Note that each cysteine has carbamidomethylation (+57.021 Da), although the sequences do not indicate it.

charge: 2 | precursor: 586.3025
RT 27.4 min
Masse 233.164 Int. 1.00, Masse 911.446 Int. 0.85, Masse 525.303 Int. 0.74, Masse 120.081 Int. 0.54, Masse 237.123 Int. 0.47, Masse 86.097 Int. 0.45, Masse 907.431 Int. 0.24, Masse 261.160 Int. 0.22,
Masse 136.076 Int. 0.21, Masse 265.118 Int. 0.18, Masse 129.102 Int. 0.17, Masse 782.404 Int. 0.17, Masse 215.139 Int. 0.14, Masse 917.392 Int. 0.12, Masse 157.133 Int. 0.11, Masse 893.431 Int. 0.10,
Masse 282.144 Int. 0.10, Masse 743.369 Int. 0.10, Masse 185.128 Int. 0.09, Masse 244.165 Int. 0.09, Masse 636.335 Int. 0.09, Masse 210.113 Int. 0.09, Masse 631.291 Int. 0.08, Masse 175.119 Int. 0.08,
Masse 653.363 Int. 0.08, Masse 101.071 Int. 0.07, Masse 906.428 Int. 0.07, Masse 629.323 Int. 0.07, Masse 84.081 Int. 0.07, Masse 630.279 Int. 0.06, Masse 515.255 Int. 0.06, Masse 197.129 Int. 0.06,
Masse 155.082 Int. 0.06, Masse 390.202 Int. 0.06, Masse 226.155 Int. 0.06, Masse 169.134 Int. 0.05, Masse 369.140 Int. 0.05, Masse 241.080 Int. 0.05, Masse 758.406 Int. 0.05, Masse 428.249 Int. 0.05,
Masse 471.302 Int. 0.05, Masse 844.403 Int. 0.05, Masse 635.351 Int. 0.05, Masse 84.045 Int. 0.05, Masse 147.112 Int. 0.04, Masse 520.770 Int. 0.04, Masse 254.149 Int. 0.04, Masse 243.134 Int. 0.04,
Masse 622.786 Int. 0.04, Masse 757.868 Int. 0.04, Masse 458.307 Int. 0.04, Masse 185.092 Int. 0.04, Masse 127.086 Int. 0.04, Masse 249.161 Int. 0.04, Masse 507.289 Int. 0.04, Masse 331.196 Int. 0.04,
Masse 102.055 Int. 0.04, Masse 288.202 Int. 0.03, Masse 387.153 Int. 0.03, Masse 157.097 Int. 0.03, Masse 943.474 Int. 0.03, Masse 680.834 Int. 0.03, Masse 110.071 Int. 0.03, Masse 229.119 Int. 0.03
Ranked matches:
* FIEEQPPSPK, near certain, 99%
Backbone bonds with an ion: 8 of 9
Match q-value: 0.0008
Species: Sordaria macrospora
Termini: one end was not made by the enzyme
Stretches of unproven order: F1-I2
Fragment assignments: 147.112 y1 +K, 244.165 y2 +P, 331.196 y3 +S, 428.249 y4 +P, 525.303 y5 +P, 653.363 y6 +Q, 782.404 y7 +E, 911.446 y8 +E, 261.160 b2 +FI, 390.202 b3 +E, 129.102 y1-H2O, 226.155 y2-H2O, 507.289 y5-H2O, 254.149 y5-H2O++, 635.351 y6-H2O, 636.335 y6-NH3, 893.431 y8-H2O, 630.279 b5-NH3, 233.164 a2, 157.097 internal PS-CO, 185.092 internal PS, 215.139 internal IE-CO, 243.134 internal IE, 282.144 internal PPS, 369.140 internal EEQ-H2O, 387.153 internal EEQ, 84.045 immonium E-H2O, 84.081 immonium K-NH3, 86.097 immonium L/I, 101.071 immonium Q, 102.055 immonium E, 120.081 immonium F

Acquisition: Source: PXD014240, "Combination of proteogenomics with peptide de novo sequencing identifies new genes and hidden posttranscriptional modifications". Organism(s): Sordaria macrospora. Sample details: strain: R19027 (wild type); genotype: wild type; genome: PRJNA391581; material: mycelium; time: 7 days; medium: BMM liquid medium; method: trypsin digestion, pH 8. enzyme=trypsin.